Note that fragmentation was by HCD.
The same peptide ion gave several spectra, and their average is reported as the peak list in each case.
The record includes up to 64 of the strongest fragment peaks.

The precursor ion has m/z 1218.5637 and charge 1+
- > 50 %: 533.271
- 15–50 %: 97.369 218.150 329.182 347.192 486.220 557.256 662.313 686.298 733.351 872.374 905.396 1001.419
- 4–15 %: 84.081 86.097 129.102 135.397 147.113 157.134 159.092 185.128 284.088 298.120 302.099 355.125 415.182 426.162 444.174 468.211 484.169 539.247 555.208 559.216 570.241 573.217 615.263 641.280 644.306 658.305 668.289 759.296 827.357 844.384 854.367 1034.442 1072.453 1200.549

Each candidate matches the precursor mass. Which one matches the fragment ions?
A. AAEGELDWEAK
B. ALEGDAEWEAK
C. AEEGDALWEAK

B. The matched b and y ions number 8 for A, 15 for B and 9 for C.

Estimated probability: 0.99
Matched peaks:
147.11  y1
218.15  y2
347.19  y3
533.27  y4
662.31  y5
733.35  y6
905.40  y8
1034.44  y9
185.13  b2
486.22  b5
557.26  b6
686.30  b7
872.37  b8
1001.42  b9
1072.45  b10
129.10  y1-H2O
329.18  y3-H2O
644.31  y5-H2O
468.21  b5-H2O
539.25  b6-H2O
668.29  b7-H2O
854.37  b8-H2O
157.13  a2
658.31  a7
844.38  a8
1200.55  precursor-H2O
284.09  int(EGD-H2O)
302.10  int(EGD)
415.18  int(LEGD)
84.08  Imm-K-NH3
86.10  Imm-L/I
159.09  Imm-W